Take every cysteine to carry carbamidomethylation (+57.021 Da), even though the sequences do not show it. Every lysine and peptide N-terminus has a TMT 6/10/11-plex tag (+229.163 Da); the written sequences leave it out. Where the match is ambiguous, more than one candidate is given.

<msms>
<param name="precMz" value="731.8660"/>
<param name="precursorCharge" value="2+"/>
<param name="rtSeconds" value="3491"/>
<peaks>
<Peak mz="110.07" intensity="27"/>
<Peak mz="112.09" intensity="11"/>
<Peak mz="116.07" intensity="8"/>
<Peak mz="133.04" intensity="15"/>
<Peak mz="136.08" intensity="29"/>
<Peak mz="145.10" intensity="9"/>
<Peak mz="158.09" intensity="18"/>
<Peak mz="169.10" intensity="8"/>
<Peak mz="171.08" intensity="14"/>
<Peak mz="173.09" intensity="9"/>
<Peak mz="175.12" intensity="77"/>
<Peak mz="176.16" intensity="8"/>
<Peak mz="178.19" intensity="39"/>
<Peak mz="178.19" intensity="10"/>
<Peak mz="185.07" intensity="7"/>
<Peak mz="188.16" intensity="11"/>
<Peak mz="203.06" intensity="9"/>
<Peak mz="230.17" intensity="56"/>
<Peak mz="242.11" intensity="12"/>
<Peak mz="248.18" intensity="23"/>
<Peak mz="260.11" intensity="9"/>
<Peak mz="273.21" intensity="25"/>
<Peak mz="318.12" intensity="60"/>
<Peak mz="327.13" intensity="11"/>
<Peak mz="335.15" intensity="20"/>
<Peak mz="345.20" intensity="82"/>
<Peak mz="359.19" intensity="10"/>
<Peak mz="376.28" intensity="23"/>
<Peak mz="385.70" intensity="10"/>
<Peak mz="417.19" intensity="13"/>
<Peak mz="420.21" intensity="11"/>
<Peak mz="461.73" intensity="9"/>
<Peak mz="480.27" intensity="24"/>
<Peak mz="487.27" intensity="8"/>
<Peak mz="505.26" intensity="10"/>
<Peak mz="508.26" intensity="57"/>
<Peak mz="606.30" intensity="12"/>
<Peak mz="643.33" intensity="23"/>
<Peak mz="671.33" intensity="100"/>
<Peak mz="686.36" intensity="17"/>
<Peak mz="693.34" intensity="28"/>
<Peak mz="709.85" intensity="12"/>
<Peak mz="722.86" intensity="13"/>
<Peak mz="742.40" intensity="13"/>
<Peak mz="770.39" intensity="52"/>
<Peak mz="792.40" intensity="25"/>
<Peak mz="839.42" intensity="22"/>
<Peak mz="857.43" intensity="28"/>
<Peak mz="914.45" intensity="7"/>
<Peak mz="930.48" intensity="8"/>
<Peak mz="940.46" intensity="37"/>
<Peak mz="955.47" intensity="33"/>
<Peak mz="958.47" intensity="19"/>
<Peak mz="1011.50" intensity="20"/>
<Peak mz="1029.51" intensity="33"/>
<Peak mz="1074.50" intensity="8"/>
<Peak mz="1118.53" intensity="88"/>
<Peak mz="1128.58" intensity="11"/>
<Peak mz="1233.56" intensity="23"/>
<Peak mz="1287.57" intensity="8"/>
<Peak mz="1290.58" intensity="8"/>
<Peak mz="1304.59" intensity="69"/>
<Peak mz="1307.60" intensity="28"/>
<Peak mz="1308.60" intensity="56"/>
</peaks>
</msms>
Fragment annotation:
112.09 → imm R-NH3
133.04 → imm C(cam)
136.08 → imm Y
145.10 → internal-TA-CO
158.09 → y1-NH3
173.09 → internal-TA
175.12 → y1
230.17 → tag ion
260.11 → internal-VC
318.12 → y2-NH3
327.13 → internal-YY
335.15 → y2
345.20 → b1
359.19 → internal-VSTA
417.19 → y3-NH3
480.27 → a2
505.26 → y4
508.26 → b2
606.30 → y5
643.33 → a3
671.33 → b3
693.34 → y6
722.86 → p-H2O++
742.40 → a4
770.39 → b4
792.40 → y7
839.42 → b5-H2O
857.43 → b5
930.48 → a6
940.46 → b6-H2O
955.47 → y8
958.47 → b6
1011.50 → b7-H2O
1029.51 → b7
1118.53 → y9
1128.58 → b8
Best candidate: DYYVSTAVCR
Match confidence: very high
Elemental formula: C61[13C]4H100N15[15N]O20S; Theoretical neutral mass: 1461.7125 Da; Precursor error: +3.4 ppm; Taxon: Homo sapiens; Neutral mass: 1461.717 Da; Order taken from the database: none

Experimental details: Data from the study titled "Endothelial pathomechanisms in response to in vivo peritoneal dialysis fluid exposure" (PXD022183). The analysed material came from Homo sapiens. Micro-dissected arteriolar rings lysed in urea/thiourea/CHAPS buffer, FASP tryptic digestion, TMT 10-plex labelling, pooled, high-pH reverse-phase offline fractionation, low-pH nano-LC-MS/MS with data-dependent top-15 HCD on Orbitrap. The peptides come from proteins digested with trypsin. Measured on Q Exactive (HCD).